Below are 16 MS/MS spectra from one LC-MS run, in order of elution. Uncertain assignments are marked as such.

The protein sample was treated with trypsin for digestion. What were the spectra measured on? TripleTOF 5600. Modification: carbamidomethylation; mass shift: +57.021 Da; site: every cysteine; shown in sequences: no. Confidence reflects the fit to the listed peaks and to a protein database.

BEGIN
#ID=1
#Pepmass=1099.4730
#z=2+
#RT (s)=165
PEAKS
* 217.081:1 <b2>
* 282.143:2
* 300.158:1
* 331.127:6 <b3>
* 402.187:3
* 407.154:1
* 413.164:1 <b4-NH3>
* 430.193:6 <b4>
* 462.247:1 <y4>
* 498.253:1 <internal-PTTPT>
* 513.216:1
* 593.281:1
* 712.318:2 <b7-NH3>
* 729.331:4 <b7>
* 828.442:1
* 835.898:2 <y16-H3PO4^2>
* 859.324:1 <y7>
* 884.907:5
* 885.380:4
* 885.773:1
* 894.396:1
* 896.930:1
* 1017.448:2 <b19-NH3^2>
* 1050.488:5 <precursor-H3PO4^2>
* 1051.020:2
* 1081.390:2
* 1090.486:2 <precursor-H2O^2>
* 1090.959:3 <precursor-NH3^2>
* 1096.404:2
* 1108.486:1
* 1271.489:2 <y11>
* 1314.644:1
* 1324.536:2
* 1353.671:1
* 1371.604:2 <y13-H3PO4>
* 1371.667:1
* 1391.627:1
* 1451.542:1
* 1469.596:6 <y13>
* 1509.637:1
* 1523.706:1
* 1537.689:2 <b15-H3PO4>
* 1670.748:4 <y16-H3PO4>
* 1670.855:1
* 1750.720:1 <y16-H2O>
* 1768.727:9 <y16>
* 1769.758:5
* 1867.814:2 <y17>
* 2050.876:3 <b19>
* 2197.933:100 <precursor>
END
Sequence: SENVPTTPTPDAES(+79.97)ETSKVE - 45%; else SENVPTTPTPDAESET(+79.97)SKVE - 30%; else SENVPTTPTPDAESETS(+79.97)KVE - 10%

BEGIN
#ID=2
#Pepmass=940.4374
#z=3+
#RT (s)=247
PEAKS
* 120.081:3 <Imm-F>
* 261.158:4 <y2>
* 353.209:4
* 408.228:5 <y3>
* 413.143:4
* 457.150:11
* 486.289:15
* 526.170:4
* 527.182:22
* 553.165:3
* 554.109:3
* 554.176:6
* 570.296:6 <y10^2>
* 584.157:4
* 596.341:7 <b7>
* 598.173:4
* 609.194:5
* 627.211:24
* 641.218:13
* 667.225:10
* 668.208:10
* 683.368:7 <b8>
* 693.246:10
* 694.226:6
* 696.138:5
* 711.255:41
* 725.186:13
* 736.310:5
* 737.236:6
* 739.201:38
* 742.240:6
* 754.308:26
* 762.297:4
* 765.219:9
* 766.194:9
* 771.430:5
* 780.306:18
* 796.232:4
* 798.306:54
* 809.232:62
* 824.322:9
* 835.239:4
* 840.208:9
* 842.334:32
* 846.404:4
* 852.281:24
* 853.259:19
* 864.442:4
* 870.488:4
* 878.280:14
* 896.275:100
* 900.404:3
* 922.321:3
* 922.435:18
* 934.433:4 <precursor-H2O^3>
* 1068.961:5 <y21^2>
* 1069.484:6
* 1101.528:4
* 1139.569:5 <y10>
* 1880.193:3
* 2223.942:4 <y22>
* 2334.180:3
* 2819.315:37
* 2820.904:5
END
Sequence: GLSLGPASPLGAGGSSM(+15.99)GS(+79.97)PTFSDALFNK - 40%; else GLSLGPASPLGAGGSS(+79.97)M(+15.99)GSPTFSDALFNK - 10%; else another sequence or form - 50%

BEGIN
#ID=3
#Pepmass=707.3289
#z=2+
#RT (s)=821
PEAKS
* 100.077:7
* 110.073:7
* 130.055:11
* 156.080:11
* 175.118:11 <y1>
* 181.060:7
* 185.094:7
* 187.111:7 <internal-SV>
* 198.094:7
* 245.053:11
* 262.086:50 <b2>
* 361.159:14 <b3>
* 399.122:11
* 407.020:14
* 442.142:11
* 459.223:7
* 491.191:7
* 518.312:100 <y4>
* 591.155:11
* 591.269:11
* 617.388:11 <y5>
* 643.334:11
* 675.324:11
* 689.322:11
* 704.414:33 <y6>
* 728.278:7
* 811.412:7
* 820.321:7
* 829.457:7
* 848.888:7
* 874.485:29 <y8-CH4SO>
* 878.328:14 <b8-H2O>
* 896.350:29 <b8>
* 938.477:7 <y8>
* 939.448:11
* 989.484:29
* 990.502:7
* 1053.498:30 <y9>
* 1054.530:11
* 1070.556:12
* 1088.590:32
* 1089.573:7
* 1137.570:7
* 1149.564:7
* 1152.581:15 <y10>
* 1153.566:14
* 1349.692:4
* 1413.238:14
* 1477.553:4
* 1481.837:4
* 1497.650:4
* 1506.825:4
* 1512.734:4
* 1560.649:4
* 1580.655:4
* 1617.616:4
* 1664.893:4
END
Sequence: NM(+15.99)VDSM(+15.99)SVPVFR - 99%
Calculated monoisotopic mass: 1412.6428 Da; Precursor error: +0.3 ppm; Cleavages seen: 7 of 11

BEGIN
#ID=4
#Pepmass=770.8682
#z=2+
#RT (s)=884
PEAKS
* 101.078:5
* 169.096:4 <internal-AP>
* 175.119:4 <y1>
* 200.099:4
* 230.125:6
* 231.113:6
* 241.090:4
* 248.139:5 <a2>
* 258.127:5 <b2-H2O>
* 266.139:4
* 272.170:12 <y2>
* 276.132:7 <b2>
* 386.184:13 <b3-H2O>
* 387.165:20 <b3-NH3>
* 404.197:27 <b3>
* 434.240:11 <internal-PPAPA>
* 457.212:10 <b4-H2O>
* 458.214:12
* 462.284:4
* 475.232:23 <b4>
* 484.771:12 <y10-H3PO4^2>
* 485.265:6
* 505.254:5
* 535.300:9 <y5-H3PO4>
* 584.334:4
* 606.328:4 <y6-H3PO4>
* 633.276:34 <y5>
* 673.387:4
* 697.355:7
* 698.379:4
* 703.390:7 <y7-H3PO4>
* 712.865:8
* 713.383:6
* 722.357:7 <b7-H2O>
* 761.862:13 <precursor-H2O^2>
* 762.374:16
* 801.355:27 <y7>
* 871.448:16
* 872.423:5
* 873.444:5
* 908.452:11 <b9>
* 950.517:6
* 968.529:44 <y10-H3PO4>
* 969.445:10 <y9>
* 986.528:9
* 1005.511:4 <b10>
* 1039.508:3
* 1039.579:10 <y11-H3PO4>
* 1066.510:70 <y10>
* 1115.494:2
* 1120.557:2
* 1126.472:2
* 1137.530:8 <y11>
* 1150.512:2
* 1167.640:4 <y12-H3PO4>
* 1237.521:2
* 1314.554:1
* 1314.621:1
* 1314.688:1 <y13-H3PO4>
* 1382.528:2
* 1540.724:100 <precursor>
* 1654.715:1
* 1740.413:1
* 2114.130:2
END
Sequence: QFQAPPAPAPPS(+79.97)PR - 99%
Calculated monoisotopic mass: 1539.7235 Da; Precursor error: -1.1 ppm; Cleavages seen: 9 of 13

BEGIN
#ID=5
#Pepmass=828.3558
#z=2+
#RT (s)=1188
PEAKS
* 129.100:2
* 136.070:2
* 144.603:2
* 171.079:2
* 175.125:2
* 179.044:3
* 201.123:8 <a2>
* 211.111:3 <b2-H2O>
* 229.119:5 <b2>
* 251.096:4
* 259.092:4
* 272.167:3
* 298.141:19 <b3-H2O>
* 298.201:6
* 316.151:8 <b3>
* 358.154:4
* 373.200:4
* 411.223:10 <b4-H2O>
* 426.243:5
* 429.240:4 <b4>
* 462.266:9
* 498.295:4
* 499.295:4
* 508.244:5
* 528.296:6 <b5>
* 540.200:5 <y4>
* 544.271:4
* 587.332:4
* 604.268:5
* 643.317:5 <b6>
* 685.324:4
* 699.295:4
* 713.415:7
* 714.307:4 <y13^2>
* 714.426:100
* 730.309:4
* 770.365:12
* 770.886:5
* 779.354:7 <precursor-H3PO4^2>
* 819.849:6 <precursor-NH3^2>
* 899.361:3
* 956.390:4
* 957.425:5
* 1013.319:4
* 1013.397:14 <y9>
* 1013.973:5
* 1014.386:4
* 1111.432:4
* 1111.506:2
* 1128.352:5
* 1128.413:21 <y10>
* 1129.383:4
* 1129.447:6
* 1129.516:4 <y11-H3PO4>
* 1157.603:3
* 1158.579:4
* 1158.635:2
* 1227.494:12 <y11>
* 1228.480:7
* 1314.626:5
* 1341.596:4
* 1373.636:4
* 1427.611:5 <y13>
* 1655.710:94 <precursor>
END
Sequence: DLSLVDGEGETS(+79.97)PEK - 85%; else another sequence or form - 15%
Calculated monoisotopic mass: 1654.6975 Da; Precursor error: -0.3 ppm; Cleavages seen: 6 of 14

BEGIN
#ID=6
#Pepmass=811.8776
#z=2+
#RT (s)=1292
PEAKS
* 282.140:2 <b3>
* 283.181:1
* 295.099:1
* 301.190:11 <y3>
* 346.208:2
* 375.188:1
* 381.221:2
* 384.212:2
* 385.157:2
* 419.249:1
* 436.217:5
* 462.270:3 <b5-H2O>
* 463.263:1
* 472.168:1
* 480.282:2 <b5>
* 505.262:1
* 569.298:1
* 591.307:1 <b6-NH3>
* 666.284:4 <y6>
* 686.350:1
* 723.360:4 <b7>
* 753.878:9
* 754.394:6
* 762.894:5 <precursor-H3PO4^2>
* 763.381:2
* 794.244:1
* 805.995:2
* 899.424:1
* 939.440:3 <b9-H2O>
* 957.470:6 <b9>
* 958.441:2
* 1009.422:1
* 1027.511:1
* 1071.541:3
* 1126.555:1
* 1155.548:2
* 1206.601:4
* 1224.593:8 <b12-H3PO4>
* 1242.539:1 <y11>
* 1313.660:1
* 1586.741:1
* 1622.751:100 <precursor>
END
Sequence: PPSVVQDSFPST(+79.97)PGK - 65%; else PPSVVQDSFPS(+79.97)TPGK - 25%

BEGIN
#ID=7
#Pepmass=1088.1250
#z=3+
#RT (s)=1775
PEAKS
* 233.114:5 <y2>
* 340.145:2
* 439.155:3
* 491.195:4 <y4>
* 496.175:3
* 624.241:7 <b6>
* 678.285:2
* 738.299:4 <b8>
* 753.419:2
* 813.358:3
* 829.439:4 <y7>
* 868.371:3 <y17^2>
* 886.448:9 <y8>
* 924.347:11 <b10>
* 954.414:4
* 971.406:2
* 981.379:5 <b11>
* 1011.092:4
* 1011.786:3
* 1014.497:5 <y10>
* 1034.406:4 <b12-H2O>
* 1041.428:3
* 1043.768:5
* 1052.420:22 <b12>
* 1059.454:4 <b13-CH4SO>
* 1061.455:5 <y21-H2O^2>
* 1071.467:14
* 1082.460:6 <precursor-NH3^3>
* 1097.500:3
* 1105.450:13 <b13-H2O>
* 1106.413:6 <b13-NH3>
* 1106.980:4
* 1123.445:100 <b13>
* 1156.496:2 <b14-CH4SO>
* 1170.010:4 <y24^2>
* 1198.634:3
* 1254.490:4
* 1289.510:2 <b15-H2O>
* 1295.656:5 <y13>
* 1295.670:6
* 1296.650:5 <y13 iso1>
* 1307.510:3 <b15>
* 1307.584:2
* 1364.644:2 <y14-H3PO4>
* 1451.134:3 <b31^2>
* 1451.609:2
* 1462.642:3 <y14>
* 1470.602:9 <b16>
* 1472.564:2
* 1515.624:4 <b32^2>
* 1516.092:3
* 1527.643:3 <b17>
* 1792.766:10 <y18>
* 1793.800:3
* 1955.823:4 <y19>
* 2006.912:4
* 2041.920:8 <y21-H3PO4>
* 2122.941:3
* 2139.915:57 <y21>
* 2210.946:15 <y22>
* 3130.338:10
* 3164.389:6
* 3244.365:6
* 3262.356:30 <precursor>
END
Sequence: M(+15.99)YQGGAGGGEGAAPSYGGTDS(+79.97)PPSGAGPKIEEVD - 95%
Calculated monoisotopic mass: 3261.3445 Da; Precursor error: +2.6 ppm; Cleavages seen: 17 of 33

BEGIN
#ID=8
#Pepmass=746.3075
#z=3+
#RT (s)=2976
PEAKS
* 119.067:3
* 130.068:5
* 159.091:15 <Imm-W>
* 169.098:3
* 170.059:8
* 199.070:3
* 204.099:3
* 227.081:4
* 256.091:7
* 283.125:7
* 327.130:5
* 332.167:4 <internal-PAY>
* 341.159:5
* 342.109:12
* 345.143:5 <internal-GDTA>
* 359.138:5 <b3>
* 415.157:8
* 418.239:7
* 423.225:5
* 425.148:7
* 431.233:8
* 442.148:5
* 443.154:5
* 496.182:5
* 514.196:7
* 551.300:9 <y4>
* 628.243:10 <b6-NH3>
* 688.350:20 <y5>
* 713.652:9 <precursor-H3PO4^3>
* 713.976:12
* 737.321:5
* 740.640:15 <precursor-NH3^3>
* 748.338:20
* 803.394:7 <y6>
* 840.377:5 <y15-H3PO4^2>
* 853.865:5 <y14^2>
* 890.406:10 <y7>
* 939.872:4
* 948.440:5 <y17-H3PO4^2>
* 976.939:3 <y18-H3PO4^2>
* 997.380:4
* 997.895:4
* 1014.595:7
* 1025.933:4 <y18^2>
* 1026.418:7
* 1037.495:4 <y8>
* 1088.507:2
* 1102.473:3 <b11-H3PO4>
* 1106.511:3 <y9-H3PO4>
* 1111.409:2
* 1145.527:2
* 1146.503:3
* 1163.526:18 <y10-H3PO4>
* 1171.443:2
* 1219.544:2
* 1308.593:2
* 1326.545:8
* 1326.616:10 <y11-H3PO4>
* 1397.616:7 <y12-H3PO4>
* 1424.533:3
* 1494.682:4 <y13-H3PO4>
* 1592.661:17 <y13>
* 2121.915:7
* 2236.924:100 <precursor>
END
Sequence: WGDTANPAYGS(+79.97)FSDHQFTR - 95%
Calculated monoisotopic mass: 2235.9011 Da; Precursor error: -0.2 ppm; Cleavages seen: 9 of 18

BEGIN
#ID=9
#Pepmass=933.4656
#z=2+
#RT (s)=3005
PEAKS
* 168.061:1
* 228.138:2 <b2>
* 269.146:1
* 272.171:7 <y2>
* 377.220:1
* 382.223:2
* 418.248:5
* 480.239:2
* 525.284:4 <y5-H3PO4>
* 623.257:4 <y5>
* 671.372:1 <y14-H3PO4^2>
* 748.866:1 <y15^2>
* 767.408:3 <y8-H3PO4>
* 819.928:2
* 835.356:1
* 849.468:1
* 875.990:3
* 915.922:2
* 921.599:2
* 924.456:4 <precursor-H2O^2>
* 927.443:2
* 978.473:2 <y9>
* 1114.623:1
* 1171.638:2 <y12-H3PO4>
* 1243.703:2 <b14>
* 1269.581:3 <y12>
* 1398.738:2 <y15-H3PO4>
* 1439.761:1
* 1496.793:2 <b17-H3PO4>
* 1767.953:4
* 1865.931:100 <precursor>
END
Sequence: VQAAGGLGSFLGGKPSS(+79.97)PR - 80%; else VQAAGGLGSFLGGKPS(+79.97)SPR - 10%

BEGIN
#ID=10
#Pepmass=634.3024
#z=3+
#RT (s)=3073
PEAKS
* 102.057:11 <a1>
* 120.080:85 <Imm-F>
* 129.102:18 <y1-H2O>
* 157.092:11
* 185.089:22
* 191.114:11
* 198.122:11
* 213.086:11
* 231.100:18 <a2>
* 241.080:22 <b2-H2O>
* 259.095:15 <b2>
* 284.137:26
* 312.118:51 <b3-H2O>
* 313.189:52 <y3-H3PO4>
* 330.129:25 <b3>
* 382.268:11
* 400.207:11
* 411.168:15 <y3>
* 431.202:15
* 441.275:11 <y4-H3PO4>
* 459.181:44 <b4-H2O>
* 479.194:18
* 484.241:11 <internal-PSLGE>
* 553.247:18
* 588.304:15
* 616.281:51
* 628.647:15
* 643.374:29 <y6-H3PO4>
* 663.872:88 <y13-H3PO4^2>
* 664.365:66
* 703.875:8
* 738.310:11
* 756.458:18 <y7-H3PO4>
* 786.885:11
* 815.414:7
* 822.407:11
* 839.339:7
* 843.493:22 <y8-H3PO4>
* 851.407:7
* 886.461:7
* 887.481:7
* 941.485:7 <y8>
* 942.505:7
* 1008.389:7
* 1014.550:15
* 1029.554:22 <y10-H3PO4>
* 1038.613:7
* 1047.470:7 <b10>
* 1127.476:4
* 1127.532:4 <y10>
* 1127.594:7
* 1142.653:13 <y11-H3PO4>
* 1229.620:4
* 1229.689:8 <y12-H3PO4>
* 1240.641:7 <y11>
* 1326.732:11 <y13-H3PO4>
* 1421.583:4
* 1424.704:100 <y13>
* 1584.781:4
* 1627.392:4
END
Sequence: EEAFPSLGESLTTKPS(+79.97)K - 99%
Calculated monoisotopic mass: 1899.8867 Da; Precursor error: -0.7 ppm; Cleavages seen: 8 of 16

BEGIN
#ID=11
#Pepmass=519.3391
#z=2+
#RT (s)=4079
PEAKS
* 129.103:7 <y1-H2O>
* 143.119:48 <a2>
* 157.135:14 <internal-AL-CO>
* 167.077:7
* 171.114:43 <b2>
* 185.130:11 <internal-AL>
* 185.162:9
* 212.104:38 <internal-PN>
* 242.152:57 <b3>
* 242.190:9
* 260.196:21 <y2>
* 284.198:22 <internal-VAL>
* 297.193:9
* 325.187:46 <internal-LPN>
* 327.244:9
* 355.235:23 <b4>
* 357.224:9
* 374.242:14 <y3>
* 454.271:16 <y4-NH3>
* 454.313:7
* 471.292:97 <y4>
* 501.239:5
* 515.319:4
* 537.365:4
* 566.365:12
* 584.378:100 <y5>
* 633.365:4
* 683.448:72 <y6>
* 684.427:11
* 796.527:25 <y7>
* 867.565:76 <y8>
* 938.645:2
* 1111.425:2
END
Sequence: AVALVLPNLK - 99%
Calculated monoisotopic mass: 1036.6645 Da; Precursor error: -0.8 ppm; Cleavages seen: 7 of 9

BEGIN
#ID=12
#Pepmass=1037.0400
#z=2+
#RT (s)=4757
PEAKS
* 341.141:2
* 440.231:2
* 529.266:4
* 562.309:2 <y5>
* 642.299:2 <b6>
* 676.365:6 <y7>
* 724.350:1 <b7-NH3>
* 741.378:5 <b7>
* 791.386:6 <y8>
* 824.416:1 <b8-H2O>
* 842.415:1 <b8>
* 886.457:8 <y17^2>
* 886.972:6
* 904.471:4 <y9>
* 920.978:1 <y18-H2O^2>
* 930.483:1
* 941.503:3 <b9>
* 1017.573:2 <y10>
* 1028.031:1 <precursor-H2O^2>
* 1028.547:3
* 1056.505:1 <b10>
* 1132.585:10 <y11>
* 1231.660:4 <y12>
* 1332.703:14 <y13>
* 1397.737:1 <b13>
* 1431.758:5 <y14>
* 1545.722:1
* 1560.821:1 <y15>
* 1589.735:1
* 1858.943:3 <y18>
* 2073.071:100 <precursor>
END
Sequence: ITSPNEVTVDLLDGGSQTVK - 99%
Calculated monoisotopic mass: 2072.0637 Da; Precursor error: +0.8 ppm; Cleavages seen: 12 of 19

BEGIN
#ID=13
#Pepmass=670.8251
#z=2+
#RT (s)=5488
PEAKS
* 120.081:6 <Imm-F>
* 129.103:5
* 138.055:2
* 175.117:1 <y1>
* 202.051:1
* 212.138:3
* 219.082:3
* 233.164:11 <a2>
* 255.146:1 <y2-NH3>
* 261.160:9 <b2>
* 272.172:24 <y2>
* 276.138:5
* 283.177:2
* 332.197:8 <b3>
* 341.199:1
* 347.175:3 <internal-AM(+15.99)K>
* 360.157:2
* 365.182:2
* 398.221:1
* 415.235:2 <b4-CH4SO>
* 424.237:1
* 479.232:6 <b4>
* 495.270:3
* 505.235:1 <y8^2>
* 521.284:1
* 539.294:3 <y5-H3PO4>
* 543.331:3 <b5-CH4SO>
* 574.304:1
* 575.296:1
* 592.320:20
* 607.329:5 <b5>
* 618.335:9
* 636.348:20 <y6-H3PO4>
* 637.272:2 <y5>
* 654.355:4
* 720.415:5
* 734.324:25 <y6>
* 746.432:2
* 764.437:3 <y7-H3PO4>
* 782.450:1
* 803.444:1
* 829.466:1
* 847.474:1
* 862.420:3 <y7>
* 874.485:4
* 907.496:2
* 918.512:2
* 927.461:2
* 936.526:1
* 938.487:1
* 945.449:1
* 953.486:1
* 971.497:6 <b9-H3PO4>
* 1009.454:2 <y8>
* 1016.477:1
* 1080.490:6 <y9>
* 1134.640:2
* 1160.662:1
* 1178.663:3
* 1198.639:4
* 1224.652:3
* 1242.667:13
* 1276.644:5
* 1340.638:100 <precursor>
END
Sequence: FLAM(+15.99)KPPTS(+79.97)PR - 98%
Calculated monoisotopic mass: 1339.6360 Da; Precursor error: -0.2 ppm; Cleavages seen: 7 of 10

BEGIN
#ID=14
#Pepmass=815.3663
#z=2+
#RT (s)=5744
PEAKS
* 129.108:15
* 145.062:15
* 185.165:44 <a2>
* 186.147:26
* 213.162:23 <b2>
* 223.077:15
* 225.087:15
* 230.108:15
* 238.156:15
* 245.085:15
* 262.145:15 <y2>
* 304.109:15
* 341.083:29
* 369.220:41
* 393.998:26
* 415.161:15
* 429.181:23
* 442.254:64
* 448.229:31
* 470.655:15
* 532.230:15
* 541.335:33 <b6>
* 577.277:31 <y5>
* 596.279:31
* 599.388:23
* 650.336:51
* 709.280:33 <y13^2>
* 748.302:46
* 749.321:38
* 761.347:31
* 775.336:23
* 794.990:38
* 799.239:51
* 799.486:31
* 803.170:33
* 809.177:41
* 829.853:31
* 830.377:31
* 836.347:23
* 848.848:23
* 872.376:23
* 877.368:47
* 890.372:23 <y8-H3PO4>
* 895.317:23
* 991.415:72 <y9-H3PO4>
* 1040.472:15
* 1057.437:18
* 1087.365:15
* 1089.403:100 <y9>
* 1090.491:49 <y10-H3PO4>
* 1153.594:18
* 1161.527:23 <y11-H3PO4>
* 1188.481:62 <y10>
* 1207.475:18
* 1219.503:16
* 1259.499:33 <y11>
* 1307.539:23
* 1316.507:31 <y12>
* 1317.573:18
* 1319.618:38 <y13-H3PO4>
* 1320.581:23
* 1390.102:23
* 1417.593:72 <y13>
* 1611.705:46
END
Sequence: IVTGAVTEDS(+79.97)ESVDK - 65%; else IVTGAVTEDSES(+79.97)VDK - 30%

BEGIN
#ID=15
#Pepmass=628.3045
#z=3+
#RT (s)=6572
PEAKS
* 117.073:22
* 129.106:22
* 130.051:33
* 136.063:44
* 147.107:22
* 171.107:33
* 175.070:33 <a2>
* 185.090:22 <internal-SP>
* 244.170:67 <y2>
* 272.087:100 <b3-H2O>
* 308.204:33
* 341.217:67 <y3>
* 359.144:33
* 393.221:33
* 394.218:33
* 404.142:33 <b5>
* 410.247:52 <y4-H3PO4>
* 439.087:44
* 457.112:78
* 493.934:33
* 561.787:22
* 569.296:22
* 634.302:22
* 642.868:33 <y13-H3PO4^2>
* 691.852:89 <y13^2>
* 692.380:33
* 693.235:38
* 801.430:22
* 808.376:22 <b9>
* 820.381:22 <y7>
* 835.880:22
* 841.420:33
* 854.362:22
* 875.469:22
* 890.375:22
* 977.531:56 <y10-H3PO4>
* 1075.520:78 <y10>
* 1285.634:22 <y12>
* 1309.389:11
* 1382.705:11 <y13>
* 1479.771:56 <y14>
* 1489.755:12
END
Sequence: DSSGGPPPLPASPSKS(+79.97)PPK - 80%; else DSSGGPPPLPAS(+79.97)PSKSPPK - 5%; else DSSGGPPPLPASPS(+79.97)KSPPK - 5%

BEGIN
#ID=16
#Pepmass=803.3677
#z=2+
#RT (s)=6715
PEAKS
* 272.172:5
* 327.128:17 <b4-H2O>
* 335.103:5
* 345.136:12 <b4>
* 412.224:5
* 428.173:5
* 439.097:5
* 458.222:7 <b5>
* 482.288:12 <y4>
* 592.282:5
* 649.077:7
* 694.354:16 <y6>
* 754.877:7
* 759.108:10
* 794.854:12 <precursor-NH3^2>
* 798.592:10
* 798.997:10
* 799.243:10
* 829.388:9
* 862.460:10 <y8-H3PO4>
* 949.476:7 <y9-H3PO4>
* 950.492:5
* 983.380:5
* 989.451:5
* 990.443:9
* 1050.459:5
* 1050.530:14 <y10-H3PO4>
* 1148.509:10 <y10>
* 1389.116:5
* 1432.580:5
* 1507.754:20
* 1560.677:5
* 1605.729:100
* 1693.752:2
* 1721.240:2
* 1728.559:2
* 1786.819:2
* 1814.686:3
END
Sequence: DAGTITSVS(+79.97)PDHGIR - 80%; else DAGTITS(+79.97)VSPDHGIR - 5%